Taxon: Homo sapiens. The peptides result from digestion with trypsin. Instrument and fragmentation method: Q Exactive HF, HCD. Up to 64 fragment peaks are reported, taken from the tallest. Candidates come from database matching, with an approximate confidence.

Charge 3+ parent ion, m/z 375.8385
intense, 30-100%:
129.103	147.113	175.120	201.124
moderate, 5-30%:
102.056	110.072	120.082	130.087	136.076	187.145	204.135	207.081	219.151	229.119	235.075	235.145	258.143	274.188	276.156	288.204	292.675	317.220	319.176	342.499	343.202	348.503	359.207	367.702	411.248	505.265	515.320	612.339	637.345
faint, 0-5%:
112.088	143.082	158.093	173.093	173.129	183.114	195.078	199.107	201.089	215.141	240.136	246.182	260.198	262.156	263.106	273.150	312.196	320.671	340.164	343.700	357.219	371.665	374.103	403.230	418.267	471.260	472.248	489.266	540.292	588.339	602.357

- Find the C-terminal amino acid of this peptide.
  Arginine, written R.

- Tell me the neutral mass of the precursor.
  Subtract 1.00728 from the m/z and multiply the result by 3: 1124.494 Da.

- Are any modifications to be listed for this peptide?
  Yes, the peptide carries oxidation on M3.

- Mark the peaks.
  175.120 y1 +R, 274.188 y2 +V, 411.248 y3 +H, 540.292 y4 +E, 637.345 y5 +P, 319.176 y5++, 367.702 y6++ +P, 158.093 y1-NH3, 374.103 b3-H2O, 102.056 a1, 110.072 imm. H, 112.088 imm. R-NH3

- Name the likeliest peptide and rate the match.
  {"EDM[Oxidation]PPEHVR": "99%"}

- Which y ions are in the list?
  y1, y2, y3, y4, y5 and y6.